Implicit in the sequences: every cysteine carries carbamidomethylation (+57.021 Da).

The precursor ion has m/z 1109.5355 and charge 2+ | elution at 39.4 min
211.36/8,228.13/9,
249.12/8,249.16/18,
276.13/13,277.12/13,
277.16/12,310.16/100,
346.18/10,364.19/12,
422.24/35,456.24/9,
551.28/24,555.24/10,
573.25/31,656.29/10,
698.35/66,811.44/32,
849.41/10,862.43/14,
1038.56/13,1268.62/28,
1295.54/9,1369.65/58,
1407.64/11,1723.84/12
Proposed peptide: IYSMK[+226.0776]TDDNIIFEFQK 90%
Theoretical neutral mass: 2217.0486 Da; Error: +3.5 ppm; Explained intensity: 72%; Cleavages seen: 10 of 15; Residues whose order the peaks leave open: I1-Y2, N9-I10, F14-K16
What each peak is:
698.35 y5
1369.65 y11
422.24 y3
811.44 y6
573.25 internal-SMK[+226.0776]
1268.62 y10
551.28 y4
249.16 a2
862.43 y12(2+)
276.13 internal-FQ
1038.56 y8
364.19 b3
277.16 b2
1723.84 y12
1407.64 b10
849.41 b5
555.24 internal-SMK[+226.0776]-H2O
346.18 b3-H2O
228.13 internal-NI

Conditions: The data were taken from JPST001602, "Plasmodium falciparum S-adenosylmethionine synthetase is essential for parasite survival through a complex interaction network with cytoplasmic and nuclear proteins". Sample conditions: organism: Plasmodium falciparum; strain: NF54; extract: streptavidin pull-down of biotinylated proteins; method: nanoLC-MS/MS Orbitrap Exploris 480 DDA positive mode. Proteolysis: trypsin. The data were collected using HCD fragmentation.